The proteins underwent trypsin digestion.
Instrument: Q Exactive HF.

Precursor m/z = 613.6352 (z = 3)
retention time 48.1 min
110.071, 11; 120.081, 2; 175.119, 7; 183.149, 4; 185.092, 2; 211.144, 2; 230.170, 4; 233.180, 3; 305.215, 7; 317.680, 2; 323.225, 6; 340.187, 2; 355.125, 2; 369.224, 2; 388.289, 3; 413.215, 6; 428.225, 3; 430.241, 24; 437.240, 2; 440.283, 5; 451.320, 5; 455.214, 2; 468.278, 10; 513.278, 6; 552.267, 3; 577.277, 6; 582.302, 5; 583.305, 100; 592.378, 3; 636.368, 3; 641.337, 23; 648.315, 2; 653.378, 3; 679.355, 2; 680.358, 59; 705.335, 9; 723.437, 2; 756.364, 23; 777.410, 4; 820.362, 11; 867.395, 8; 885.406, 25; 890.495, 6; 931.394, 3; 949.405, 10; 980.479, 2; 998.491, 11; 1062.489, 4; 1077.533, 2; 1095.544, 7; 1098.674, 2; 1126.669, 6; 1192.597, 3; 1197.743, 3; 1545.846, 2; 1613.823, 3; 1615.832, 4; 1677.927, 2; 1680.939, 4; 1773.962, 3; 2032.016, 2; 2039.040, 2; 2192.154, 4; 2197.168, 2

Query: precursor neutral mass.
1837.884 Da, from (m/z − 1.00728) × 3.

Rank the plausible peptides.
* (tmtpro)-YDPPLEDGAM(ox)PSAR - 0.99

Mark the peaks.
mz,ion
175.119,y1
183.149,int(PL-28)
185.092,int(PS)
211.144,int(PL)
305.215,intact tag
340.187,int(PLE)
413.215,y4-17
430.241,y4
437.240,int(PPLE)
440.283,a1
455.214,int(PLED)
468.278,b1
513.278,y5-64
552.267,int(PPLED)
577.277,y5
583.305,b2
641.337,y7-64
648.315,y6
680.358,b3
705.335,y7
756.364,y8-64
777.410,b4
820.362,y8
885.406,y9-64
890.495,b5
931.394,y9-18
949.405,y9
998.491,y10-64
1062.489,y10
1095.544,y11-64
1192.597,y12-64

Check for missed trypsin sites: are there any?
Count: 0.

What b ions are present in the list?
b1, b2, b3, b4 and b5.

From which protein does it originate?
F-actin-capping protein subunit beta (Capzb, Q5XI32), residues 79 to 92.

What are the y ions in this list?
y1, y4, y5, y6, y7, y8, y9 and y10.